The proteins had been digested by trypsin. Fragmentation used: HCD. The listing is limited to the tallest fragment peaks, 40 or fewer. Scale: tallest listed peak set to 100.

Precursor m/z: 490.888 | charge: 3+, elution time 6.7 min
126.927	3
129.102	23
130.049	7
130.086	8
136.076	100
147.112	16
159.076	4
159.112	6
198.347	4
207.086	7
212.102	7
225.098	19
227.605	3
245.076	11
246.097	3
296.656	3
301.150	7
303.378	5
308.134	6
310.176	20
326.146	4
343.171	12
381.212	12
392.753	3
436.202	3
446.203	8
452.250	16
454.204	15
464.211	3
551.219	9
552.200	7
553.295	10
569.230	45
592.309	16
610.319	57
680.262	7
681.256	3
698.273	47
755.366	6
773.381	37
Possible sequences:
1. HSTQDEYGTAAYK (prob. 0.99)
Modified residues: none; Elemental formula: C63H91N17O24; Theoretical neutral mass: 1469.6423 Da; Cleavages seen: 11 of 12
Annotation:
129.102,y1-H2O
130.086,y1-NH3
136.076,imm. Y
147.112,y1
159.076,int GT
207.086,b2-H2O
225.098,b2
227.605,b4^2
245.076,int DE
296.656,y6-H2O^2
301.150,int GTAA
308.134,b3-H2O
310.176,y2
326.146,b3
381.212,y3
452.250,y4
454.204,b4
551.219,b5-H2O
552.200,b5-NH3
553.295,y5
569.230,b5
592.309,y6-H2O
610.319,y6
680.262,b6-H2O
698.273,b6
755.366,y7-H2O
773.381,y7